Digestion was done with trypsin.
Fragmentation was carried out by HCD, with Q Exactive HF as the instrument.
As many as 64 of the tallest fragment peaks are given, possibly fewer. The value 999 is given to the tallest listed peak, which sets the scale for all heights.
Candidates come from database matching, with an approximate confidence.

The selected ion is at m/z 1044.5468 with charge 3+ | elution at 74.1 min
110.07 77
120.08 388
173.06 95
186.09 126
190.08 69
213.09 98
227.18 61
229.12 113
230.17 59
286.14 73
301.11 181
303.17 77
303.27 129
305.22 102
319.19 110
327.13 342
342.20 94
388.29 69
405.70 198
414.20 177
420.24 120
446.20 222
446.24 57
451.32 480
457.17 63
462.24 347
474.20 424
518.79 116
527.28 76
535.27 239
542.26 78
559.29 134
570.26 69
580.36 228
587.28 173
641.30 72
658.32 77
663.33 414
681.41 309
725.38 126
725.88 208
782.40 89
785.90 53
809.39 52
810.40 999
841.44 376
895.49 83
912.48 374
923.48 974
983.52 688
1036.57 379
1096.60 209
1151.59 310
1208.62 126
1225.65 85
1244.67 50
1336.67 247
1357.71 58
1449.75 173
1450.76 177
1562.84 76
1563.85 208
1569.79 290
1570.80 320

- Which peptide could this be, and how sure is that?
  (tmtpro)-DDQFLLDGQLLPDNFIAAC(cam)TEK(tmtpro) (very strong)

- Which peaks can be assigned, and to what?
  y1 451.32; y2 580.36; y3 681.41; y4 841.44; y5 912.48; y6 983.52; y7 1096.60; y9 1357.71; y11 1569.79; b1 420.24; b2 535.27; b3 663.33; b4 810.40; b5 923.48; b6 1036.57; b7 1151.59; b8 1208.62; b9 1336.67; b10 1449.75; b11 1562.84; y8-H2O 1225.65; a4 782.40; a5 895.49; DG internal 173.06; GQ internal 186.09; PD internal 213.09; LL internal 227.18; LD internal 229.12; LDG internal 286.14; DGQ internal 301.11; PDN internal 327.13; LLD internal 342.20; LDGQ internal 414.20; NFIA internal 446.24; PDNF internal 474.20; PDNFI internal 587.28; PDNFIA internal 658.32; imm F 120.08; tag ion 305.22; b10 M+1 1450.76; y11 M+1 1570.80

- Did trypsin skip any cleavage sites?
  No.

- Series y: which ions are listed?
  y1, y2, y3, y4, y5, y6, y7, y9 and y11.

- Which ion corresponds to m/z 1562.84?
  At m/z 1562.84: b11, corresponding to the first 11 residues (DDQFLLDGQLL), charge 1+.